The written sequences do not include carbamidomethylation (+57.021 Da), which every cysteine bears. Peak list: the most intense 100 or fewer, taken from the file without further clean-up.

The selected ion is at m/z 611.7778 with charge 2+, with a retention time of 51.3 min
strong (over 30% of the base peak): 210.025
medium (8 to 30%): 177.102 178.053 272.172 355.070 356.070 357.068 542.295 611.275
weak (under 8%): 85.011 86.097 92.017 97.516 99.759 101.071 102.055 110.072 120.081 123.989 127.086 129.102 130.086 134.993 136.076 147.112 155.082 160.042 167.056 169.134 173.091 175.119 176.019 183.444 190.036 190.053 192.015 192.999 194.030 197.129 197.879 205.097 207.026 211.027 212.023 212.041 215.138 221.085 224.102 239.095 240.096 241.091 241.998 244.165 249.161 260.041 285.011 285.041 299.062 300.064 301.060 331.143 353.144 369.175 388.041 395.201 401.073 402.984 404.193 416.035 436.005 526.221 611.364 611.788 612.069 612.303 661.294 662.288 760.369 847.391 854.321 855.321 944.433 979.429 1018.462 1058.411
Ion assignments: [(147.112, "y1"), (244.165, "y2"), (404.193, "y3"), (661.294, "y5"), (760.369, "y6"), (847.391, "y7"), (1018.462, "y9"), (205.097, "b2"), (129.102, "y1-H2O"), (130.086, "y1-NH3"), (177.102, "a2"), (101.071, "immonium Q"), (102.055, "immonium E"), (120.081, "immonium F")]
Top hit: GFGNSVEQCPK - 99%
Modifications: only the fixed ones | Formula: C51H79N15O18S | Monoisotopic mass: 1221.5448 Da | Share of listed intensity explained: 16% | Cleavages seen: 7 of 10 | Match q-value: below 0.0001

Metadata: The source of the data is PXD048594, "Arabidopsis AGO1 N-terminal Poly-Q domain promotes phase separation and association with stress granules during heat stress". Source organism: Arabidopsis thaliana. The sample: material: seedlings, GFP immunoprecipitate. Digestion was done with trypsin. Spectrometer: Q Exactive Plus.